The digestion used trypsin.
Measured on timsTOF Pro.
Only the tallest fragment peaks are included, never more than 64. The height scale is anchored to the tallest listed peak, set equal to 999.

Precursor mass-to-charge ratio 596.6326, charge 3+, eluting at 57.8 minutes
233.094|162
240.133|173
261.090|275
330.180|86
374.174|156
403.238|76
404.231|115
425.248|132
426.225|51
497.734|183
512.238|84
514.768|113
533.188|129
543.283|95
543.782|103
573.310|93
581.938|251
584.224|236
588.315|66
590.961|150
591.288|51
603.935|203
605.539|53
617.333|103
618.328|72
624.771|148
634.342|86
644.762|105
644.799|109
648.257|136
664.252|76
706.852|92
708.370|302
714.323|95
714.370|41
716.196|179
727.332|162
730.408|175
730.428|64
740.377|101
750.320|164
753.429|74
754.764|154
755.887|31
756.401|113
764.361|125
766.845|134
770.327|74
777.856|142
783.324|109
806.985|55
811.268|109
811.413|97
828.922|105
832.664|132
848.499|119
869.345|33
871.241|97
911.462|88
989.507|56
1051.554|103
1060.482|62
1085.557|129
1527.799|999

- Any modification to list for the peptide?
  Negative.

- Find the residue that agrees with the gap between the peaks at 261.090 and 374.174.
  Here the gap is 113.084, a match for leucine or isoleucine (L/I) with its residue mass of 113.084.

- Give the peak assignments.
  403.238: y3
617.333: y5
730.408: y6
1085.557: y9
543.283: y9^2
1527.799: y13
828.922: y14^2
261.090: b2
374.174: b3
755.887: y13-NH3^2
233.094: a2
590.961: p-NH3^3
330.180: int(NSK)
543.782: y9^2 13C

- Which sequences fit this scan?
  MEINSKPEELDVLDR
Confidence in the match: 99%
Not ruled out: -